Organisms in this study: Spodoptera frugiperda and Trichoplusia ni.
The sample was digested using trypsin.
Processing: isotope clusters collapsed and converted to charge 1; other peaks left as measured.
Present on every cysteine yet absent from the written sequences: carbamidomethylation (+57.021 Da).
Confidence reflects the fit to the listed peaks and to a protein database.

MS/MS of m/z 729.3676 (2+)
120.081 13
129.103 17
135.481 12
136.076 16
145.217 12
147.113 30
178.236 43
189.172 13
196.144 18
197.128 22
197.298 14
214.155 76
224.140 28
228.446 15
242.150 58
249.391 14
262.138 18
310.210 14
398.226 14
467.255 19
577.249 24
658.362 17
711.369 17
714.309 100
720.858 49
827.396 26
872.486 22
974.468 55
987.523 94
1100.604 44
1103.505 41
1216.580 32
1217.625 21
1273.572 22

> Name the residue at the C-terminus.
K, that is, lysine.

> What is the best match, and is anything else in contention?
{"QLIEFLHADEDK": "99%"}

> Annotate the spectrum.
714.309: y6
214.155: a2
242.150: b2
974.468: y8
720.858: parent-NH3++
1103.505: y9
1216.580: y10
147.113: y1
224.140: b2-H2O
827.396: y7
577.249: y5
467.255: b4-NH3
262.138: y2
129.103: y1-H2O
120.081: immonium F

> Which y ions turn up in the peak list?
y1, y2, y5, y6, y7, y8, y9 and y10.

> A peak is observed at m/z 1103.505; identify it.
m/z 1103.505 is labelled y9, which refers to the last 9 residues (EFLHADEDK), charge 1+.

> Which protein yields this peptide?
tRNA (cytosine(34)-C(5))-methyltransferase (LOC113494141, A0A7E5VIP3, Trichoplusia ni), residues 218 to 229.